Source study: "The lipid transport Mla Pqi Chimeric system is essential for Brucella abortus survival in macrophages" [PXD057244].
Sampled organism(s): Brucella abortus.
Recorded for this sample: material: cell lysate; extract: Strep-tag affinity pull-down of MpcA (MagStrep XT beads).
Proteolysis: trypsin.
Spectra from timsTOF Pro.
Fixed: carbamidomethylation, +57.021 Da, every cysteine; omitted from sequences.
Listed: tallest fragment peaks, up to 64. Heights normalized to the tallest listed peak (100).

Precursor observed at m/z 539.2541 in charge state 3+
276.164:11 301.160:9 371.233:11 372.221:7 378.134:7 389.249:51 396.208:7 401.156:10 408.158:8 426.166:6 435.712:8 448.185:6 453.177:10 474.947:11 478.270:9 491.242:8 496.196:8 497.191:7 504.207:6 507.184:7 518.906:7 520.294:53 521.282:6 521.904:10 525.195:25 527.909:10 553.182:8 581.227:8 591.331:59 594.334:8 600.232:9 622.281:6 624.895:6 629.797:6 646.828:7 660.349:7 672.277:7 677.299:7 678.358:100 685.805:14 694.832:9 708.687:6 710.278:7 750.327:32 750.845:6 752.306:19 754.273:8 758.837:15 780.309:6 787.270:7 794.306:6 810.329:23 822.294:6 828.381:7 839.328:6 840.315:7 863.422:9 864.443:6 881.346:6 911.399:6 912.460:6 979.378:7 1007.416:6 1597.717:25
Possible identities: {"VEEHEEGQSAMLTR": "99%"}
Formula: C65H106N20O26S | Mass error: +6.0 ppm | Share of listed intensity explained: 51% | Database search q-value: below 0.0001 | Protein's organism: Brucella abortus | Stretches of unproven order: H4-G7, T13-R14
Assignments: 276.164 y2 +TR, 389.249 y3 +L, 520.294 y4 +M, 591.331 y5 +A, 678.358 y6 +S, 629.797 y11++, 758.837 y13++ +EE, 810.329 b7, 372.221 y3-NH3, 660.349 y6-H2O, 685.805 y12-NH3++, 750.327 y13-NH3++, 1007.416 b9-H2O, 504.207 b9-H2O++, 525.195 internal EEHE